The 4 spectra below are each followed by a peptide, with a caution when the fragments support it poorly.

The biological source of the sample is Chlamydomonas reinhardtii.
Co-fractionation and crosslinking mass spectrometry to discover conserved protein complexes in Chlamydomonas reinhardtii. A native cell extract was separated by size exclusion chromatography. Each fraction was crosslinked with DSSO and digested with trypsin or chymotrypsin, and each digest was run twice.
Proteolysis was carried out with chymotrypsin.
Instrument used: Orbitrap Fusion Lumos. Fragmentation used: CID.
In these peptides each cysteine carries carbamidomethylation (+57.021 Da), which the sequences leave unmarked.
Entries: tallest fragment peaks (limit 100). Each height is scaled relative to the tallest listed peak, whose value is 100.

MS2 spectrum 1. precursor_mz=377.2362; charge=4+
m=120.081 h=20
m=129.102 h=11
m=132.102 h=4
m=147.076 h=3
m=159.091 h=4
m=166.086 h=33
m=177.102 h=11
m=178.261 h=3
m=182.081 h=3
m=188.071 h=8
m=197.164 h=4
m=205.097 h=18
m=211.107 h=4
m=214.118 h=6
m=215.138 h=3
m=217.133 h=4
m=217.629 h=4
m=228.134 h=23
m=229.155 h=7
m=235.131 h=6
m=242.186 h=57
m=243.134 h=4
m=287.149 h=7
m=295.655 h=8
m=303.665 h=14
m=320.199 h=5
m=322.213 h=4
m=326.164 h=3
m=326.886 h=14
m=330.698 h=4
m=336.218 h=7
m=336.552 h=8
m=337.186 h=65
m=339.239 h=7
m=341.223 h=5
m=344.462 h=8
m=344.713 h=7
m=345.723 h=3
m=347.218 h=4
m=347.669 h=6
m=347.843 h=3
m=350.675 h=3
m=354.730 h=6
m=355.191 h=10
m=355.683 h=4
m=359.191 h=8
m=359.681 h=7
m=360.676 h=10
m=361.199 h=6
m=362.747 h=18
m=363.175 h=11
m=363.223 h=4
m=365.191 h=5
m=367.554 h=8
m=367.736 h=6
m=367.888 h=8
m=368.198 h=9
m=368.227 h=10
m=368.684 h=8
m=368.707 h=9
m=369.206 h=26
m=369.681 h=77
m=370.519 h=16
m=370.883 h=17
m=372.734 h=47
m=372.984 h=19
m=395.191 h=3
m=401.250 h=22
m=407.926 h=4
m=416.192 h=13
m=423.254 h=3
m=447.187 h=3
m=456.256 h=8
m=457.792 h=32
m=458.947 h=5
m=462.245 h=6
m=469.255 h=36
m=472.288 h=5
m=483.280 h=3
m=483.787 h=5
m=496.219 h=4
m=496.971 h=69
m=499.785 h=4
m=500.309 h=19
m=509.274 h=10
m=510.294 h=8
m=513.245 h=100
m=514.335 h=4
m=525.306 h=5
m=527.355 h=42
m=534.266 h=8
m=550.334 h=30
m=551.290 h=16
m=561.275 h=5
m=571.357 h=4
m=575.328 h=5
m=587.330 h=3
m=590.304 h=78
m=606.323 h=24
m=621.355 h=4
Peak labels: {"132.102": "y1", "322.213": "y5(2+)", "401.250": "y7(2+)", "457.792": "y8(2+)", "514.335": "y9(2+)", "407.926": "y11(3+)", "458.947": "b12(3+)", "243.134": "y2-NH3", "365.191": "b3-NH3", "462.245": "b4-NH3", "575.328": "b5-NH3", "344.713": "b6-NH3(2+)", "423.254": "b8-H2O(2+)", "372.734": "p-H2O(4+)", "372.984": "p-NH3(4+)"}
Putative peptide: QRPPLISAVKRQL
Chance of being right: 0.90
Other contenders: none
Protein: Uncharacterized protein (CHLRE_03g172950v5, A0A2K3DX78) | Position in protein: 183-195 | Precursor neutral mass: 1504.916 Da

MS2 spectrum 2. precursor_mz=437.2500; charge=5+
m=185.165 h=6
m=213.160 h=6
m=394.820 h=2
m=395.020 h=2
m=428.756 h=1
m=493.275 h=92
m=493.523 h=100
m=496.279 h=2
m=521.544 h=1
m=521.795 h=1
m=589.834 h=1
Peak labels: {"394.820": "y19(5+)", "213.160": "b2", "496.279": "b5", "185.165": "a2", "395.020": "y19(5+)+i"}
Putative peptide: VLPGELAKHAVSEGTKAVTKF
Chance of being right: 0.60
Other contenders: none
Precursor neutral mass: 2181.214 Da

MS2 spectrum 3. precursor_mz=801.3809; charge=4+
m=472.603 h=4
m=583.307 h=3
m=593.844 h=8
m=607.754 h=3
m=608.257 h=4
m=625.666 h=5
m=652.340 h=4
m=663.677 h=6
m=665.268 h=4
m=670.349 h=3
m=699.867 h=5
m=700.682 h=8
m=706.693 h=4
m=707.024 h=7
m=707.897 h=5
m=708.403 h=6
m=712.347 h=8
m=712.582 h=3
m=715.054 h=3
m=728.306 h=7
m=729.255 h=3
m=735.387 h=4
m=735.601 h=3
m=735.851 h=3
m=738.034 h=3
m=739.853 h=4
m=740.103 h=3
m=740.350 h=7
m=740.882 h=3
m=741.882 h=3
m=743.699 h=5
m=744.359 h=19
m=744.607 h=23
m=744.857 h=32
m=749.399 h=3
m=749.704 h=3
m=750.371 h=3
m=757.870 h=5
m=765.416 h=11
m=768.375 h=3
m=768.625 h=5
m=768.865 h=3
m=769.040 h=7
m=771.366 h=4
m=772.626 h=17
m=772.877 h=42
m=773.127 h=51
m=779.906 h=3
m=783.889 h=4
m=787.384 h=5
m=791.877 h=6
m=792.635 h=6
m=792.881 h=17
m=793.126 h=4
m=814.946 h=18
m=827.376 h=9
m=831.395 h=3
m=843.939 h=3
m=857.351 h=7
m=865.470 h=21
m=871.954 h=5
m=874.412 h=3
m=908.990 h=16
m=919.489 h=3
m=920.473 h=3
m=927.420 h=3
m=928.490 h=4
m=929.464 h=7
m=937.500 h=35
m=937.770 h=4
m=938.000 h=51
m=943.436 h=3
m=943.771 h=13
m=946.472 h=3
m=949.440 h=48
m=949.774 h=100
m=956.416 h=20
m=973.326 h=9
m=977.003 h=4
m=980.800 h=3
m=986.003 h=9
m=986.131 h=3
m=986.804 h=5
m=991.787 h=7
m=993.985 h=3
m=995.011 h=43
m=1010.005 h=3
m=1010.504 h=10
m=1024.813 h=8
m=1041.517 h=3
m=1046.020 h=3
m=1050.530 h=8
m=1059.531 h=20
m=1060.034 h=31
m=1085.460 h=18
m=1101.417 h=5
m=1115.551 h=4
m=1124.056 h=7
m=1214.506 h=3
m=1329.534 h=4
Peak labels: {"593.844": "y10(2+)", "707.897": "y12(2+)", "765.416": "y13(2+)", "814.946": "y14(2+)", "865.470": "y15(2+)", "908.990": "y16(2+)", "937.500": "y17(2+)", "995.011": "y18(2+)", "663.677": "y18(3+)", "1059.531": "y19(2+)", "706.693": "y19(3+)", "1124.056": "y20(2+)", "749.704": "y20(3+)", "949.440": "y25(3+)", "744.359": "y26(4+)", "772.626": "y27(4+)", "583.307": "b5", "712.347": "b6", "827.376": "b7", "956.416": "b8", "1085.460": "b9", "1214.506": "b10", "607.754": "b10(2+)", "1329.534": "b11", "665.268": "b11(2+)", "928.490": "y17-H2O(2+)", "986.003": "y18-H2O(2+)", "1050.530": "y19-H2O(2+)", "1115.551": "y20-NH3(2+)", "729.255": "int. PEEDEE", "608.257": "b10(2+)+i", "707.024": "y19(3+)+i", "708.403": "y12(2+)+i", "744.607": "y26(4+)+i", "744.857": "y26(4+)+2i", "772.877": "y27(4+)+i", "773.127": "y27(4+)+2i", "938.000": "y17(2+)+i", "949.774": "y25(3+)+i", "1060.034": "y19(2+)+i"}
Putative peptide: DIKPEEDEEEDGSTVDLDAQRRGKCVVL
Chance of being right: 0.99
Other contenders: none
Protein: AAA+ ATPase domain-containing protein (CHLRE_10g439150v5, A8IIP7) | Position in protein: 86-113 | Precursor neutral mass: 3201.494 Da

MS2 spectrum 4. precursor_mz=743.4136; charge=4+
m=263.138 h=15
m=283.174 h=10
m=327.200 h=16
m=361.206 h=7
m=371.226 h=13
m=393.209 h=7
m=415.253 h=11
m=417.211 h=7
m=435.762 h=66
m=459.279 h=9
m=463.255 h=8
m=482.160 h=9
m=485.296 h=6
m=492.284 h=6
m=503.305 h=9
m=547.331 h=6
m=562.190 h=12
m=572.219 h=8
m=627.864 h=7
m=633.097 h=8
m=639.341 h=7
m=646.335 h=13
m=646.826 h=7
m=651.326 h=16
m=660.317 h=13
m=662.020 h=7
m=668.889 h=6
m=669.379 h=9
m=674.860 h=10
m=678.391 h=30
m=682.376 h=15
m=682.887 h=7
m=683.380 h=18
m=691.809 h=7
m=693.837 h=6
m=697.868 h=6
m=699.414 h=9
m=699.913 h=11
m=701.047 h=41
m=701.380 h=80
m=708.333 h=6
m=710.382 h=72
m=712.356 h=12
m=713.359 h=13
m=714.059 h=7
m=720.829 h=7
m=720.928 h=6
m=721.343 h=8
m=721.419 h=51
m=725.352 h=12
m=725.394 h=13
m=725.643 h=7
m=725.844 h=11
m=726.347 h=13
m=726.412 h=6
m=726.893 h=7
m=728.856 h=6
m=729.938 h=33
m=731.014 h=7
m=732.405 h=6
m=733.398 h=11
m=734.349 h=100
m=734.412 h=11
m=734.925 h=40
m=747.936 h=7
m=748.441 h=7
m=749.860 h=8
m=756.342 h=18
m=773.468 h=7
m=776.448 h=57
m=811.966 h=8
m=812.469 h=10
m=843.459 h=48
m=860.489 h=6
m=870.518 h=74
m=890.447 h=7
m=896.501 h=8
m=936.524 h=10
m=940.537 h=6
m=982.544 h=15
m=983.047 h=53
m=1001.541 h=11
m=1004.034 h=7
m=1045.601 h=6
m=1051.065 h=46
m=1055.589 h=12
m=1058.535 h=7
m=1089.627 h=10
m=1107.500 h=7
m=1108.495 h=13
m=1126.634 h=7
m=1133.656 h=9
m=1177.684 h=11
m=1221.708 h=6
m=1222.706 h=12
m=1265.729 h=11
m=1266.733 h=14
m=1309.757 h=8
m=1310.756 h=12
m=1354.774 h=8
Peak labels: {"773.468": "y7", "870.518": "y8", "435.762": "y8(2+)", "485.296": "y9(2+)", "699.414": "y13(2+)", "747.936": "y14(2+)", "776.448": "y15(2+)", "811.966": "y16(2+)", "639.341": "b15(2+)", "674.860": "b16(2+)", "710.382": "b17(2+)", "1001.541": "b23(2+)", "1051.065": "b24(2+)", "732.405": "b8-H2O", "701.380": "b17-H2O(2+)", "699.913": "y13(2+)+i", "748.441": "y14(2+)+i", "812.469": "y16(2+)+i"}
Putative peptide: VKPPAADAAATAAAAAAGPDLSLVPPLGAIRF
Chance of being right: 0.90
Other contenders: none
Protein: Uncharacterized protein (CHLRE_12g492350v5, A0A2K3D1X5) | Position in protein: 177-208 | Precursor neutral mass: 2969.625 Da